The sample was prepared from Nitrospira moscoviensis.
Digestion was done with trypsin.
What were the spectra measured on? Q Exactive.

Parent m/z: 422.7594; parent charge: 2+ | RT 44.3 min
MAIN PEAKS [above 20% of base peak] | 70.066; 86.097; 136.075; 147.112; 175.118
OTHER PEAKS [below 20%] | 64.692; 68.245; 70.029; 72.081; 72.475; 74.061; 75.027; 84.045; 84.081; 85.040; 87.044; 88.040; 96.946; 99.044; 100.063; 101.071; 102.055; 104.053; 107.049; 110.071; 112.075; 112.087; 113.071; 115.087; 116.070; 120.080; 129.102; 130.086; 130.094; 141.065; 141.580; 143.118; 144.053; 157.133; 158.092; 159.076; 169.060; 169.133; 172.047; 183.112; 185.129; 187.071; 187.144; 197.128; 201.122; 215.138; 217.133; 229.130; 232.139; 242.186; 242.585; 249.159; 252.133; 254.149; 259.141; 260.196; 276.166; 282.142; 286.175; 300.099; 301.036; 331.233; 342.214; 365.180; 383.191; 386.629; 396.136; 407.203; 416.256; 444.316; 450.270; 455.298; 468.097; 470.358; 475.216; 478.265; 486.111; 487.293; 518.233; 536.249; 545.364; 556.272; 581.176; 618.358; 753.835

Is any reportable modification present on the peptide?
No.

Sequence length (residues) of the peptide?
Number of residues: 8.

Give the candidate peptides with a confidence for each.
EGLTLALK
Confidence in the match: 0.99

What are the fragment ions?
immonium L/I 86.097, y1 147.112, a1 102.055, immonium E-H2O 84.045, y1-H2O 129.102, immonium K-NH3 84.081, immonium T 74.061, y3 331.233, y5 545.364, y2 260.196, y1-NH3 130.086, y4 444.316, TLA internal 286.175, b4-H2O 383.191, b2-H2O 169.060, b2 187.071, a2 159.076, y2-H2O 242.186, b3-H2O 282.142

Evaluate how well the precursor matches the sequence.
The calculated m/z is 422.7606, so the error is -2.7 ppm.

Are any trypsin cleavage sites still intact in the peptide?
Count: 0.

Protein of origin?
succinate dehydrogenase (sdhA, A0A0K2GJI6), residues 520 to 527.

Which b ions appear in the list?
b2.